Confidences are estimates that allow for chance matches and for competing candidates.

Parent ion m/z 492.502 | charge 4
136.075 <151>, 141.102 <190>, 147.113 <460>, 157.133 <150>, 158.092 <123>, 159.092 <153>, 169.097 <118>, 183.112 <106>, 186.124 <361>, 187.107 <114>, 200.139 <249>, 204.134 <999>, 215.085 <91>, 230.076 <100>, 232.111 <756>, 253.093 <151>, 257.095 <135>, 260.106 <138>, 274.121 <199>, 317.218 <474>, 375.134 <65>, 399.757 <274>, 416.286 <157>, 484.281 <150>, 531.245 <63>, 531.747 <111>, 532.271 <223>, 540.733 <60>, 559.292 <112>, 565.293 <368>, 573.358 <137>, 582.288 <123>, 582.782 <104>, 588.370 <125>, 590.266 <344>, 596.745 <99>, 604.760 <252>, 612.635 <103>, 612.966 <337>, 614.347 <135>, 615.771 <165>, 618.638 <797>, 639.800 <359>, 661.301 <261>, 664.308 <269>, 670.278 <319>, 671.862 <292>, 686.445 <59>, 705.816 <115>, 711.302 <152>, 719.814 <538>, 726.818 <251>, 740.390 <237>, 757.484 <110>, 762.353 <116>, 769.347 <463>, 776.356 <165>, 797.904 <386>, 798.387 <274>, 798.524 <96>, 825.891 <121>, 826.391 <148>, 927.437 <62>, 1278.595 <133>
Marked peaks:
mz,ion
147.11,y1+
204.13,y2+
317.22,y3+
416.29,y4+
614.35,y11++
671.86,y12++
740.39,y13++
797.90,y14++
532.27,y14+++
565.29,y15+++
618.64,y16+++
274.12,b2+
661.30,b11++
726.82,b12++
776.36,b13++
825.89,b14++
186.12,y2-H2O+
187.11,y2-NH3+
375.13,C(+57.02)VD internal
826.39,b14++ M+1
Hits:
- LC(+57.02)VDHDNVRPDMVVLGK [0.99]
Modifications: carbamidomethylation on C2
Backbone bonds with an ion: 12 of 16
Residues the ladder does not order: N7-D11

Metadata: Species sampled: Nematostella vectensis. The protease used was trypsin. MS/MS on Q Exactive, fragmentation by HCD.